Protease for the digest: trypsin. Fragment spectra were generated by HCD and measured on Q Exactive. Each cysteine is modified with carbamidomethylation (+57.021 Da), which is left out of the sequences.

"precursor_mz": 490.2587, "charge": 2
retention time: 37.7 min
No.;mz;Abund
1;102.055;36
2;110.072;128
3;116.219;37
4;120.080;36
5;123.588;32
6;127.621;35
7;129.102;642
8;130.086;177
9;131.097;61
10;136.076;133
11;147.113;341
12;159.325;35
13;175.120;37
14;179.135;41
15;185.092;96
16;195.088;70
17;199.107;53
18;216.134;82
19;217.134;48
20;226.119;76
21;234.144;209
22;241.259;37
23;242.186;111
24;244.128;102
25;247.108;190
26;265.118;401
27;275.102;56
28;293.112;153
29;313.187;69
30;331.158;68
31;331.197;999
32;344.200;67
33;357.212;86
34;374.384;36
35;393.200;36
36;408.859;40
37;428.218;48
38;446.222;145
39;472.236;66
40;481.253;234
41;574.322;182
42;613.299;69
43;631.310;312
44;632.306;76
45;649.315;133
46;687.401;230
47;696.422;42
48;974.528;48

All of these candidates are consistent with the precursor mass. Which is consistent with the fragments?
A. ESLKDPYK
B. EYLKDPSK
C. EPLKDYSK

EYLKDPSK, labeled B.

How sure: 99%
Peak identities:
mz,ion
102.06,a1
129.10,y1-H2O
130.09,y1-NH3
136.08,Imm-Y
147.11,y1
185.09,internal PS
216.13,y2-H2O
234.14,y2
242.19,internal LK
244.13,internal KD
265.12,a2
275.10,b2-H2O
293.11,b2
313.19,y3-H2O
331.20,y3
344.20,y6 2+
357.21,internal LKD
428.22,y4-H2O
446.22,y4
481.25,precursor-H2O 2+
574.32,y5
631.31,b5-H2O
649.32,b5
687.40,y6